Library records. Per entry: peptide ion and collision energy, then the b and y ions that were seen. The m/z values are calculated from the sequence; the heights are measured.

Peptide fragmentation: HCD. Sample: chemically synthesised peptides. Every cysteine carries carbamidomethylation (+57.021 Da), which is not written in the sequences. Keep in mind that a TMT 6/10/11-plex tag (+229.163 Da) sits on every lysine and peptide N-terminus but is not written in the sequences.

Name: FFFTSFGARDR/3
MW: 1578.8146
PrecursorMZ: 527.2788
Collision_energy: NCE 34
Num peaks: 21
175.119 100 y1
259.146 3 y4 2+
287.656 9 y5 2+
290.146 9 y2
361.191 19 y6 2+
377.239 23 b1
404.707 13 y7 2+
455.230 9 y8 2+
517.284 14 y4
524.307 68 b2
528.765 13 y9 2+
574.306 11 y5
602.299 26 y10 2+
645.845 7 b9 2+
671.375 39 b3
703.359 84 b10 2+
721.374 4 y6
772.423 15 b4
808.406 3 y7
859.455 17 b5
909.454 2 y8

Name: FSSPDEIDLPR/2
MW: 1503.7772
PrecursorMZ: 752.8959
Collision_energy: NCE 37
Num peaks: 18
175.119 23 y1
272.172 25 y2
377.239 22 b1
385.256 100 y3
464.271 17 b2
500.283 4 y4
551.303 23 b3
613.367 11 y5
742.409 29 y6
763.382 31 b5
857.436 2 y7
892.425 24 b6
954.489 11 y8
1005.509 5 b7
1041.521 6 y9
1120.536 48 b8
1128.553 14 y10
1233.620 6 b9

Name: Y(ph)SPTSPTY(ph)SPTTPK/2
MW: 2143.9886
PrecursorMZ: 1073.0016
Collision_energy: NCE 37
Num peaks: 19
376.276 19 y1
473.200 28 b1
473.328 100 y2
560.232 30 b2
574.376 16 y3
650.823 2 y9 2+
657.285 2 b3
675.424 2 y4
758.332 12 b4
772.477 26 y5
845.364 9 b5
859.509 12 y6
1043.465 2 b7
1102.538 2 y7
1286.495 1 b8
1300.639 6 y9
1373.526 2 b9
1387.671 3 y10
1585.771 3 y12

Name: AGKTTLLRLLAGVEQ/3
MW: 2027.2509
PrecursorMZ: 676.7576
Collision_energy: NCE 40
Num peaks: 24
147.076 96 y1
276.119 14 y2
301.207 25 b1
358.247 8 b3 2+
408.771 8 b4 2+
459.295 29 b5 2+
503.246 3 y5
515.837 53 b6 2+
572.379 32 b7 2+
650.429 21 b8 2+
706.971 12 b9 2+
715.487 4 b3
763.513 19 b10 2+
799.032 30 b11 2+
827.543 100 b12 2+
836.022 4 y13 2+
864.533 26 y14 2+
877.077 26 b13 2+
885.515 4 y8
941.598 22 b14 2+
998.599 5 y9
1111.683 5 y10
1212.731 7 y11
1313.779 7 y12

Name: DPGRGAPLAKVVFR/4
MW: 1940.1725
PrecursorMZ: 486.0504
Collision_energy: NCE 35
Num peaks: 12
175.119 5 y1
328.190 1 b4 2+
345.197 45 b1
474.626 3 b10 3+
474.813 2 y6 2+
507.649 3 b11 3+
531.355 2 y7 2+
533.002 100 y13 3+
540.671 4 b12 3+
579.882 6 y8 2+
589.694 2 b13 3+
643.911 3 y10 2+

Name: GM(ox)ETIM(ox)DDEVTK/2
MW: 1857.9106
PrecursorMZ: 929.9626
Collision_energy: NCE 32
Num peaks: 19
287.192 12 b1
376.276 76 y1
434.227 12 b2
477.323 65 y2
563.270 24 b3
576.392 41 y3
664.317 24 b4
705.434 100 y4
777.401 24 b5
820.461 82 y5
935.488 29 y6
1039.464 12 b7
1082.524 18 y7
1154.491 18 b8
1195.608 12 y8
1283.533 6 b9
1296.655 12 y9
1382.602 6 b10
1425.698 6 y10

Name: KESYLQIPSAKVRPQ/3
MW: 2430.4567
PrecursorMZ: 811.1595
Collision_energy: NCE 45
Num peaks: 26
147.076 11 y1
244.129 24 y2
294.218 5 b1 2+
358.739 40 b2 2+
400.230 7 y3
402.255 91 b3 2+
483.787 100 b4 2+
499.299 7 y4
540.329 45 b5 2+
556.343 18 y8 2+
587.428 24 b1
604.358 38 b6 2+
660.900 2 b7 2+
716.471 16 b2
803.503 20 b3
856.557 4 y5
927.594 5 y6
966.566 33 b4
1014.626 7 y7
1079.650 16 b5
1094.675 22 b13 2+
1111.678 62 y8
1207.709 15 b6
1224.763 7 y9
1320.793 4 b7
1352.821 4 y10

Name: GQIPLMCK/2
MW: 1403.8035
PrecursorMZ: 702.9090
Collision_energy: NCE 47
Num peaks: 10
287.192 47 b1
376.276 30 y1
415.250 100 b2
528.334 20 b3
536.306 12 y2
625.387 2 b4
667.347 9 y3
738.471 4 b5
780.431 3 y4
877.484 11 y5

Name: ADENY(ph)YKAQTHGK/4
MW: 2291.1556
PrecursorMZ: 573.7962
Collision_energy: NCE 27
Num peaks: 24
285.682 97 y3 2+
301.207 3 b1
336.206 48 y4 2+
376.276 10 y1
400.235 12 y5 2+
409.924 3 y7 3+
416.234 19 b2
433.297 100 y2
435.753 23 y6 2+
545.277 17 b3
583.303 10 y10 3+
614.382 9 y7 2+
620.629 37 b11 3+
626.317 9 y11 3+
639.636 6 b12 3+
659.320 10 b4
664.659 4 y12 3+
671.404 13 y4
695.914 4 y8 2+
711.839 21 b7 2+
747.358 18 b8 2+
811.387 24 b9 2+
861.911 10 b10 2+
902.349 5 b5

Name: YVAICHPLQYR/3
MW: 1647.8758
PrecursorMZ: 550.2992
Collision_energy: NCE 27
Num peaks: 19
175.119 4 y1
338.182 3 y2
338.692 21 y5 2+
393.234 1 b1
407.222 11 y6 2+
466.241 6 y3
487.260 22 b6 2+
492.302 4 b2
543.779 1 y8 2+
563.339 22 b3
579.325 8 y4
592.328 3 b8 2+
628.832 2 y10 2+
656.358 5 b9 2+
676.378 100 y5
737.889 3 b10 2+
813.437 13 y6
836.454 43 b5
973.513 8 b6

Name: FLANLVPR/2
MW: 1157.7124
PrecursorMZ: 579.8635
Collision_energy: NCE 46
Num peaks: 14
175.119 26 y1
272.172 40 y2
335.206 1 y6 2+
371.240 6 y3
377.239 35 b1
484.324 5 y4
490.323 32 b2
561.360 47 b3
598.367 4 y5
669.404 7 y6
675.403 100 b4
782.488 8 y7
788.487 18 b5
887.555 1 b6